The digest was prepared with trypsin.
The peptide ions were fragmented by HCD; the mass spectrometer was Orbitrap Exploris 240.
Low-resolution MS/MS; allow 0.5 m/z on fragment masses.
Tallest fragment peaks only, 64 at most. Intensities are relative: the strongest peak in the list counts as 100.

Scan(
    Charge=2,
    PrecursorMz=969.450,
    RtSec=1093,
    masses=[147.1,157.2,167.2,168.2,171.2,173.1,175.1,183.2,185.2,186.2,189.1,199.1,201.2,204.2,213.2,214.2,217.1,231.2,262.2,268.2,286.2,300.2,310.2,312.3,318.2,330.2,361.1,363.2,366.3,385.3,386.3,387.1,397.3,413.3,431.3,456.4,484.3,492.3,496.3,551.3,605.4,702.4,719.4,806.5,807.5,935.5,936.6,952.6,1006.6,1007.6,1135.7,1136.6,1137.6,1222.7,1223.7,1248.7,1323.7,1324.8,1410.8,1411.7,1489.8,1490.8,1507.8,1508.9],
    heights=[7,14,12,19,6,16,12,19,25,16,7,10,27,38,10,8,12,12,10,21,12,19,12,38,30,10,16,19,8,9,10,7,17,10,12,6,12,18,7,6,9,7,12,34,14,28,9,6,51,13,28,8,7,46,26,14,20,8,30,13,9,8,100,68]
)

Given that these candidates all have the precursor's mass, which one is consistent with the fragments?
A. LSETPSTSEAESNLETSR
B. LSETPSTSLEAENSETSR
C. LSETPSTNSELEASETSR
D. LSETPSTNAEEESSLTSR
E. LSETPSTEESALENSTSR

Answer: A
How many b and y ions match? 17 for A, 12 for B, 11 for C, 10 for D and 11 for E.

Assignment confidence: 99%
Annotated peaks: 1507.8: y14; 1508.9: y14 iso1; 1006.6: y9; 1222.7: y11; 312.3: b3-H2O; 806.5: y7; 1410.8: y13; 1135.7: y10; 935.5: y8; 201.2: b2; 1223.7: y11 iso1; 1323.7: y12; 183.2: b2-H2O; 363.2: y3; 492.3: y4; 173.1: a2; 157.2: y1-H2O; 807.5: y7 iso1; 1007.6: y9 iso1; 1411.7: y13 iso1; 719.4: y6; 175.1: y1; 431.3: b4; 413.3: b4-H2O; 330.2: b3; 262.2: y2; 605.4: y5; 936.6: y8 iso1; 1489.8: y14-H2O; 1324.8: y12 iso1; 1136.6: y10 iso1; 702.4: y6-NH3